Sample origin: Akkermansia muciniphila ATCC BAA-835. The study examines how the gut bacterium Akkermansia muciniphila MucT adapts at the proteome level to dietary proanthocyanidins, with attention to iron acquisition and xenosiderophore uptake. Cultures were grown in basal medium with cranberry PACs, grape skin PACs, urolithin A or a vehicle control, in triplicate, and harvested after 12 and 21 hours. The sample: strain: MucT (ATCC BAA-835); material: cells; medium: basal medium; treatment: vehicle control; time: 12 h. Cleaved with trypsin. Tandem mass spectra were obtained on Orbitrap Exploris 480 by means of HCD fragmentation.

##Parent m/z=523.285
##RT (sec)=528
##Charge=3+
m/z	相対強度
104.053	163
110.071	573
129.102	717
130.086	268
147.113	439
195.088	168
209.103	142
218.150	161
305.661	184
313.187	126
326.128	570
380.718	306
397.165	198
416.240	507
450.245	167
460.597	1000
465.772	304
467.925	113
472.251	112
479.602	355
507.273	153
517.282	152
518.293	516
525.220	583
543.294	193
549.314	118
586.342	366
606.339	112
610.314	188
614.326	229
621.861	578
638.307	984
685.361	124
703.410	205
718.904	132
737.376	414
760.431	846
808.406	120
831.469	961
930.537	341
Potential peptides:
* MGHAGAIVAGGKGTAAAK | almost certain, 99%
Theoretical neutral mass: 1566.8300 Da
Bonds covered: 12 of 17
Protein match: Succinate--CoA ligase [ADP-forming] subunit alpha (sucD, B2UMH4)
Species: Akkermansia muciniphila
Neutral mass: 1566.833 Da
Order taken from the database: G5-A6, G11-K12, G13-A16
Identified fragments:
y1: 147.113
y2: 218.150
y6: 518.293
y8: 703.410
y9: 760.431
y9^2+: 380.718
y10: 831.469
y10^2+: 416.240
y11: 930.537
y11^2+: 465.772
y14^2+: 586.342
y15^2+: 621.861
y16^3+: 460.597
y17^2+: 718.904
y17^3+: 479.602
b3: 326.128
b4: 397.165
b6: 525.220
b7: 638.307
b8: 737.376
b9: 808.406
y1-H2O: 129.102
y1-NH3: 130.086
y13-NH3^2+: 549.314
a7: 610.314
p-H2O^3+: 517.282
internal-GH: 195.088
internal-HA: 209.103
internal-AGAI: 313.187
immonium M: 104.053
immonium H: 110.071